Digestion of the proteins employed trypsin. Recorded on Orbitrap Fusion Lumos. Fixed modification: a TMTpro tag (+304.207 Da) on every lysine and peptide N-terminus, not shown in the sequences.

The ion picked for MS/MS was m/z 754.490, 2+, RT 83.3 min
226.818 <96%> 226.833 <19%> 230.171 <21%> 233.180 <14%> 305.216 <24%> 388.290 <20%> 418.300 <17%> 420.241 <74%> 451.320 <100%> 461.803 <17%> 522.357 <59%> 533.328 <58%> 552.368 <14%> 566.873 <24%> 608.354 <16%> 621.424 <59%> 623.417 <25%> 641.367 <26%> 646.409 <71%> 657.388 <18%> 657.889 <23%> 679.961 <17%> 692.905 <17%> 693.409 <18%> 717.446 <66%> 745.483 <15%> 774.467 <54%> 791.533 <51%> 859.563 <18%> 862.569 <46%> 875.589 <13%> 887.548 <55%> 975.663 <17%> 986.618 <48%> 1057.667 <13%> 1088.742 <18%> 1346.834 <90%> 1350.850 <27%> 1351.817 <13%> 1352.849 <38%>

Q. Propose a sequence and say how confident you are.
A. DLLAGIVAK
ID confidence: very strong

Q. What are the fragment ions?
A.
m/z 305.22: tag ion
m/z 420.24: b1
m/z 451.32: y1
m/z 522.36: y2
m/z 533.33: b2
m/z 621.42: y3
m/z 646.41: b3
m/z 717.45: b4
m/z 745.48: prec-H2O^2
m/z 774.47: b5
m/z 791.53: y5
m/z 859.56: a6
m/z 862.57: y6
m/z 887.55: b6
m/z 986.62: b7
m/z 1057.67: b8
m/z 1088.74: y8